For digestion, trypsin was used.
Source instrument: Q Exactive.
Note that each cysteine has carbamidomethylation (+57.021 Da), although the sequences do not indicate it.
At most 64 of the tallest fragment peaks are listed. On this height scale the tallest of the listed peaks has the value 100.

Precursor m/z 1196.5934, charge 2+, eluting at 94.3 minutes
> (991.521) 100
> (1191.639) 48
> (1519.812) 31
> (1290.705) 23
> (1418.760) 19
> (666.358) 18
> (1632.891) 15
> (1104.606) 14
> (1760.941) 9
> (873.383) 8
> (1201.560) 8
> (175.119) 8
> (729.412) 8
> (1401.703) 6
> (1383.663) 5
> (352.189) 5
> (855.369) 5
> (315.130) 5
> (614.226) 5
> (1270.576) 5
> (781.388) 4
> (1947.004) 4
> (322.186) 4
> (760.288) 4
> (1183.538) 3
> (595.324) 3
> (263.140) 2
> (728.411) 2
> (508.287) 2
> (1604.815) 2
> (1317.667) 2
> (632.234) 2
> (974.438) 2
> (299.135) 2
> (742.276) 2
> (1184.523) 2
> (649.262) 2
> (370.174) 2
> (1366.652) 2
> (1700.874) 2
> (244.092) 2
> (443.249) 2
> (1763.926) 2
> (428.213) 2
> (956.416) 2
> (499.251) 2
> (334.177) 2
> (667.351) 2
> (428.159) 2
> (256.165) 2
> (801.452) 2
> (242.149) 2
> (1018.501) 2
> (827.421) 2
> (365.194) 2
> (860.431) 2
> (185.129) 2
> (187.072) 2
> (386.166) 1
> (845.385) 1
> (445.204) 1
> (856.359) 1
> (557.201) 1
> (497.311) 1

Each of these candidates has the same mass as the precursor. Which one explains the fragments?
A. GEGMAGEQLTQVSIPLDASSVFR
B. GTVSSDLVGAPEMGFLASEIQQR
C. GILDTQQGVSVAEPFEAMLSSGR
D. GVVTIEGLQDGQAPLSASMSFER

Answer A: GEGMAGEQLTQVSIPLDASSVFR.

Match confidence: 98%
Annotated peaks:
y1 175.119
b2 187.072
QL internal 242.149
b3 244.092
GEQ internal 315.130
y2 322.186
SVF internal 334.177
AGEQ internal 386.166
b5-H2O 428.159
GEQL internal 428.213
y4 508.287
y5 595.324
b7-H2O 614.226
b7 632.234
y6 666.358
b8-H2O 742.276
b8 760.288
y7 781.388
a9 845.385
b9-H2O 855.369
b9-NH3 856.359
b9 873.383
b10-H2O 956.416
b10 974.438
y9 991.521
y10 1104.606
b12-H2O 1183.538
b12-NH3 1184.523
y11 1191.639
b12 1201.560
b13-H2O 1270.576
y12 1290.705
b14-H2O 1383.663
y13 1418.760
y14 1519.812
y15 1632.891
y16 1760.941
y18 1947.004